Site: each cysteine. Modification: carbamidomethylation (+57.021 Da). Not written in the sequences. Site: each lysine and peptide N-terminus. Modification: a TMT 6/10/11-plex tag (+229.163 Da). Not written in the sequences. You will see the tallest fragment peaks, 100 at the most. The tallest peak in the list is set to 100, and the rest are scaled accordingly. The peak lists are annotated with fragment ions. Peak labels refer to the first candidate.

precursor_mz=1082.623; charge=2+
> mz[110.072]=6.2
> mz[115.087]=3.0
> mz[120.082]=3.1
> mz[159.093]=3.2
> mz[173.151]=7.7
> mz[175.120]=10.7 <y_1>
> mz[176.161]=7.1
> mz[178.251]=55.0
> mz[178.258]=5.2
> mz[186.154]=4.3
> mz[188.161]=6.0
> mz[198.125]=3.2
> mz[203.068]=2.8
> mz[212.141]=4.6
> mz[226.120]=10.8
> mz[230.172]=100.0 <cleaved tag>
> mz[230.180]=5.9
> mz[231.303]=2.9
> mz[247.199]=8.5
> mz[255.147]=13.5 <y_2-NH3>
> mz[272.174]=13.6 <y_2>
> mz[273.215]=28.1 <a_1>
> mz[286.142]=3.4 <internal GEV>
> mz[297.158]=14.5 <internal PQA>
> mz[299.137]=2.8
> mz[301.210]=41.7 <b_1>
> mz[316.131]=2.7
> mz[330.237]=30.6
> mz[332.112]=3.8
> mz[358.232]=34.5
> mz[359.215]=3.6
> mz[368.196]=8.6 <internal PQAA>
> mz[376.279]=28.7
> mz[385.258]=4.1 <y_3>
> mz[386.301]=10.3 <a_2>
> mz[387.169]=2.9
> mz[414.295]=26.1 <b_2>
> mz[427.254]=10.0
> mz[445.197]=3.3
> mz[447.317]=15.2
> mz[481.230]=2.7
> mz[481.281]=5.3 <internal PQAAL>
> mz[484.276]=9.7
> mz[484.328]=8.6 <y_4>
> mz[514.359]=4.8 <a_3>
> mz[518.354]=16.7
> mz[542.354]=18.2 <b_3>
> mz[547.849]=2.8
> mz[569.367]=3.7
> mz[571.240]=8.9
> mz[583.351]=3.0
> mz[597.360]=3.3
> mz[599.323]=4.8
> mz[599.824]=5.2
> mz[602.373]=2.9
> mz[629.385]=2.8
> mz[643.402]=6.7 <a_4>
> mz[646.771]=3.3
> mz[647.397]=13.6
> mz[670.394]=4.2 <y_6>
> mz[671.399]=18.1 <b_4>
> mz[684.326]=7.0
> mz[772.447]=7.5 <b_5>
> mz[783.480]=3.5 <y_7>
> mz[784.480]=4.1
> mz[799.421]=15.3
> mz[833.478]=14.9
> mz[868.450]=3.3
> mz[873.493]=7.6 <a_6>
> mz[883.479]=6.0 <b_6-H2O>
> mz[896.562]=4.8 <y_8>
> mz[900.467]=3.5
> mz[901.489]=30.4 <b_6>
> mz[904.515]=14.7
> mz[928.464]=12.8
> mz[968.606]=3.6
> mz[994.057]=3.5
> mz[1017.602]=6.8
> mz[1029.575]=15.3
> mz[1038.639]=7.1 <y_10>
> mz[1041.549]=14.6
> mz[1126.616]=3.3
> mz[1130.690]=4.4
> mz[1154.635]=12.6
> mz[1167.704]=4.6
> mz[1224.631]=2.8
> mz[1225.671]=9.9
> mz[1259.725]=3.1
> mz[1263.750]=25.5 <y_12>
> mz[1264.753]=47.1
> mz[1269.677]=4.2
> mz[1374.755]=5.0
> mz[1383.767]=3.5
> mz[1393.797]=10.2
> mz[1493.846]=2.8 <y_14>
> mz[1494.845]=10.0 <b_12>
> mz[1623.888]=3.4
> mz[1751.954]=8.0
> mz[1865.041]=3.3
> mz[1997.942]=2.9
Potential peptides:
- AIQETEPQAALIGEVLPR	secure
PTMs: only the fixed ones | Calculated monoisotopic mass: 2163.2102 Da | Share of listed intensity explained: 42% | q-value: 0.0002 | From protein: Selenide, water dikinase (selD, B8FWU2) | Residues: 315-332 | Protein's organism: Desulfitobacterium hafniense | Neutral mass: 2163.231 Da | Order not shown by the fragments: P7-Q8, G13-E14

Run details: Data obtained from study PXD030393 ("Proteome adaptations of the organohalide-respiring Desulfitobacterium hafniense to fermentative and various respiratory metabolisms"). Species sampled: Desulfitobacterium hafniense DCB-2. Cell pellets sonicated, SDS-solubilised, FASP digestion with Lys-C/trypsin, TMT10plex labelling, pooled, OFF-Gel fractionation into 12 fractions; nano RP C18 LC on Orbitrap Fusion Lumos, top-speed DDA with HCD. Experimental condition: strain: DCB-2; material: cells; extract: OFF-Gel peptide fraction; fraction: 01. Cleavage enzyme: trypsin. Recorded with HCD fragmentation (instrument: Orbitrap Fusion Lumos).